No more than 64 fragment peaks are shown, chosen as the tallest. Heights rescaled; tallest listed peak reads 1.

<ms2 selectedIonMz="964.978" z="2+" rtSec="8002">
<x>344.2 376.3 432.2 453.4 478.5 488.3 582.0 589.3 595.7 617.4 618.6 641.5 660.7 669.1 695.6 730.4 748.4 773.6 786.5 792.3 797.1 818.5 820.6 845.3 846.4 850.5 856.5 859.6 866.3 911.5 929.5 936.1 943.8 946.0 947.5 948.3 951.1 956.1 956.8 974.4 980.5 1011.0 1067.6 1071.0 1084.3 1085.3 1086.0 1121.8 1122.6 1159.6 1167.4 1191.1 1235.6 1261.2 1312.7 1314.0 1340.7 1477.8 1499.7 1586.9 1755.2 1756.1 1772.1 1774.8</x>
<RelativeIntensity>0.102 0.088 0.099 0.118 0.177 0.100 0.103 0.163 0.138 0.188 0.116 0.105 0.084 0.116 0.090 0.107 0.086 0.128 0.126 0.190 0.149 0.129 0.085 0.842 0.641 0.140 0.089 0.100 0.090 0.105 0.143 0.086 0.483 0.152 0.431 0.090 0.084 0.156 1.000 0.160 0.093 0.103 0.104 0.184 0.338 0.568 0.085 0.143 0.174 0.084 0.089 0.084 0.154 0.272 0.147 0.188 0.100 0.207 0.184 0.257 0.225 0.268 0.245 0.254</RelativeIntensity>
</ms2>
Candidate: [TMT6plex]-NSGELDEFLLEYDR
How sure: 0.99
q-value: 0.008
Observed mass: 1927.941 Da
Cleavage: one end was not made by the enzyme
Order not shown by the fragments: S2-G3, F8-L9, Y12-R14
What each peak is: 845.3 (b6); 1084.3 (y8); 617.4 (b4); 478.5 (y7^2); 589.3 (a4); 974.4 (b7); 956.1 (prec-18^2); 1312.7 (y10); 453.4 (y3); 730.4 (b5); 582.0 (y4); 344.2 (b1); 488.3 (b3); 695.6 (y5)

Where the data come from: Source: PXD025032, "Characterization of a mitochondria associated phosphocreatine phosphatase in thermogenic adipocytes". The sample was obtained from Mus musculus. The digest was prepared with trypsin. Measured on Orbitrap Fusion Lumos (CID). Low-resolution MS/MS; allow 0.5 m/z on fragment masses.